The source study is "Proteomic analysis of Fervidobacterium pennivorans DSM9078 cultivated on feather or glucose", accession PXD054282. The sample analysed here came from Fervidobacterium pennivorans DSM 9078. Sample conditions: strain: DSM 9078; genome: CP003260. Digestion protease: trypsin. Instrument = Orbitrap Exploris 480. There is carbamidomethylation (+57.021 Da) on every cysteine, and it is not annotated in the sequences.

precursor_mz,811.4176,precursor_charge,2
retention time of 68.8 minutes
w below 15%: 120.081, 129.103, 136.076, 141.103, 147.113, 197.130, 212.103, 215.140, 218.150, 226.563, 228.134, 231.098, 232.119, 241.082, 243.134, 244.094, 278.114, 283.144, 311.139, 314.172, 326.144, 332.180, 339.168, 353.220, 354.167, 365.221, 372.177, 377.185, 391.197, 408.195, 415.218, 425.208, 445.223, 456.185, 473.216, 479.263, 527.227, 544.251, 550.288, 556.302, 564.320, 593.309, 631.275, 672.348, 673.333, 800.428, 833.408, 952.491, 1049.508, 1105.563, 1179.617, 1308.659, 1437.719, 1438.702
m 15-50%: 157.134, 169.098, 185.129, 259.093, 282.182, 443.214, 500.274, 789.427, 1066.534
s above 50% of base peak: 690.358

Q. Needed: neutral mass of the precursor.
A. The value is 1620.821 Da, the product of (m/z − 1.00728) and 2.

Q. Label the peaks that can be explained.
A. y_1 +K at 147.113, y_2 +A at 218.150, y_3 +F at 365.221, y_4 +N at 479.263, y_5 +N at 593.309, y_6 +P at 690.358, y_7 +V at 789.427, y_8 +Y at 952.491, y_9 +N at 1066.534, y_10 +L at 1179.617, y_11 +E at 1308.659, b_2 +AI at 185.129, b_3 +E at 314.172, b_4 +E at 443.214, b_5 +L at 556.302, b_7 +NY at 833.408, y_1-H2O at 129.103, y_6-NH3 at 673.333, y_9-NH3 at 1049.508, b_4-H2O at 425.208, a_2 at 157.134, a_4 at 415.218, int(VP) at 197.130, int(PN) at 212.103, int(IE-CO) at 215.140, int(LN) at 228.134, int(EE-CO) at 231.098, int(EE-H2O) at 241.082, int(IE) at 243.134, int(EE) at 259.093, int(NY) at 278.114, int(PNN) at 326.144, int(IEE-H2O) at 354.167, int(IEE) at 372.177, int(NYV) at 377.185, int(LNY) at 391.197, int(PNNF) at 473.216, int(PNNFA) at 544.251, Imm-F at 120.081, Imm-Y at 136.076

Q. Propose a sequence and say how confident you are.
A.
* AIEELNYVPNNFAK (confidence 99%)

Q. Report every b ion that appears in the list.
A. b2, b3, b4, b5 and b7.

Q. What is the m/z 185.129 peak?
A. m/z 185.129 is labelled b_2, which refers to the first 2 residues (AI), charge 1+.

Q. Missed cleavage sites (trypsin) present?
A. Missed cleavages: none.